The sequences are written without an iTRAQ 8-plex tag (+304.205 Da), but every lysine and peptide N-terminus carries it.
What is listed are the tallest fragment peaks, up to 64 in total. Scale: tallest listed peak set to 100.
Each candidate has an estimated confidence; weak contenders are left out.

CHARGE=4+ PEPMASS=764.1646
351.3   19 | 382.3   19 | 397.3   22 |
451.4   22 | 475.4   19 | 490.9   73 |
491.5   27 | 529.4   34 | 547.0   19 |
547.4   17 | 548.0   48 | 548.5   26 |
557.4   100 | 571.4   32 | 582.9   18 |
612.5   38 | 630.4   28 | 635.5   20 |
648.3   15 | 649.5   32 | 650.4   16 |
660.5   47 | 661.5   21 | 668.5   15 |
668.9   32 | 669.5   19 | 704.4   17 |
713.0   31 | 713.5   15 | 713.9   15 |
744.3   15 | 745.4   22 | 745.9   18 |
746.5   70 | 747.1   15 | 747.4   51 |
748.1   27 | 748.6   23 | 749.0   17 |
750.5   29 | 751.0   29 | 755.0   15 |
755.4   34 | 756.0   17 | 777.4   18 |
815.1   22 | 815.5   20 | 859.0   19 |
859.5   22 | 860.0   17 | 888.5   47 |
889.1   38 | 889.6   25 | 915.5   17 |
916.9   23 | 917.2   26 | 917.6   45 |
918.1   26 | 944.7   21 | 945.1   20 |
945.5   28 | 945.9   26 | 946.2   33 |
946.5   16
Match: GITWGEDTLM(ox)EYLENPKK via the M+1 peak
How sure: 90%
Share of listed intensity explained: 22%
Order not fixed by the main ion series: G1-I2, T3-T8, P16-K17
Peak assignments:
  490.9 y3²⁺
  548.0 y4²⁺
  888.5 y9²⁺
  612.5 y5²⁺
  668.9 y6²⁺
  713.0 b10²⁺
  451.4 y1
  945.1 y10²⁺
  859.0 b12²⁺
  475.4 b2
  777.4 b11²⁺
  915.5 b13²⁺

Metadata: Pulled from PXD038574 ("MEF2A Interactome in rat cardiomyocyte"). The sample comes from Rattus norvegicus. Sample details: strain: Sprague Dawley; material: primary neonatal cardiomyocytes; treatment: anti-Flag immunoprecipitation; medium: DMEM/F12 with 10% fetal bovine serum; mixed conditions: 3 Flag-MEF2A transfected and 3 non-transfected control IPs. Digestion of the proteins employed trypsin. The spectra come from Orbitrap Fusion, and fragmentation was by CID. Fragment tolerance: 0.5 m/z.